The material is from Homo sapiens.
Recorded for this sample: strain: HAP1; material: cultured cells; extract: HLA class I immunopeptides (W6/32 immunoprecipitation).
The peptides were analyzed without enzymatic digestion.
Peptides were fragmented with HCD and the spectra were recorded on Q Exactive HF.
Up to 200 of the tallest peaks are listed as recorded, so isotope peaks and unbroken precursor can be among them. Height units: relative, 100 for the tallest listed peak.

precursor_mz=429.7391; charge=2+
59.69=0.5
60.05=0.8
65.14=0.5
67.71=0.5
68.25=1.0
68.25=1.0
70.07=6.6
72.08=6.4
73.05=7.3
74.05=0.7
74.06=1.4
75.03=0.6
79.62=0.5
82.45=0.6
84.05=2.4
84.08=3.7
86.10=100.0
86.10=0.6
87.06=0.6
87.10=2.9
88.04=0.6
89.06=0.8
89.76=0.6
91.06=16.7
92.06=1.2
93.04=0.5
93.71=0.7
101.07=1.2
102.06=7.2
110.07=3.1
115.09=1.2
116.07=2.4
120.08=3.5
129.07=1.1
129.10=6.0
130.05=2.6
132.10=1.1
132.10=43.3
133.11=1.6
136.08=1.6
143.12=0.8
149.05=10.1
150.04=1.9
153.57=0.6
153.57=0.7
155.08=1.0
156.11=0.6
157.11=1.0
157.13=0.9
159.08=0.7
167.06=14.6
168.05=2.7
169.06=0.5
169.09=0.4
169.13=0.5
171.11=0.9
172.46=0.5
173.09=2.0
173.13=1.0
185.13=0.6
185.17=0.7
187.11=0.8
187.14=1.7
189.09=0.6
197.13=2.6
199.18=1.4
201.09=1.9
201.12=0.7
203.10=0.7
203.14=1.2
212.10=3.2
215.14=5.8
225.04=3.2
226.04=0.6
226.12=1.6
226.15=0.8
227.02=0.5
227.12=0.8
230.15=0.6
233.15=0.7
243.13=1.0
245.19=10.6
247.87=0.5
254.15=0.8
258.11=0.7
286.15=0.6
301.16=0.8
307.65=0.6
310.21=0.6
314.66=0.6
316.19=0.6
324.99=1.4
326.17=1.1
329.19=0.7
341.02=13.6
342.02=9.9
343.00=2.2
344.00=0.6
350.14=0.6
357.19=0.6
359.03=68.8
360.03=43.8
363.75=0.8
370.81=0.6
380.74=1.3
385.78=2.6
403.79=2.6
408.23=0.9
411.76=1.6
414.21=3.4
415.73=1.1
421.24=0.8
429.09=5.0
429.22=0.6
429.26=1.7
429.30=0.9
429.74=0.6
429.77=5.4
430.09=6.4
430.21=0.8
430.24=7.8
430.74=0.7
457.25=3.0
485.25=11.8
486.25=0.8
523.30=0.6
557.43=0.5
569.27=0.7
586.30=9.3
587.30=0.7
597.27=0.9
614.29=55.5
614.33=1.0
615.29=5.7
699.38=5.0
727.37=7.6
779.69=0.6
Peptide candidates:
* REAGAELL	90%
PTMs: none | Chemical formula: C36H63N11O13 | Share of listed intensity explained: 47% | Cleavages seen: 6 of 7 | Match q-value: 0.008 | Measured neutral mass: 857.464 Da | Order not shown by the fragments: R1-E2
Fragment annotation:
mz,ion
84.05,imm E-H2O
86.10,imm L/I
87.10,imm L/I M+1
101.07,int AG-CO
102.06,imm E
129.07,int AG
132.10,y1
133.11,y1 M+1
173.09,int EA-CO
201.09,int EA
215.14,int EL-CO
243.13,int EL
245.19,y2
258.11,int EAG
286.15,b2
307.65,b6²⁺
329.19,a3
357.19,b3
414.21,b4
457.25,a5
485.25,b5
486.25,b5 M+1
586.30,a6
587.30,a6 M+1
597.27,b6-NH3
614.29,b6
615.29,b6 M+1
699.38,a7
727.37,b7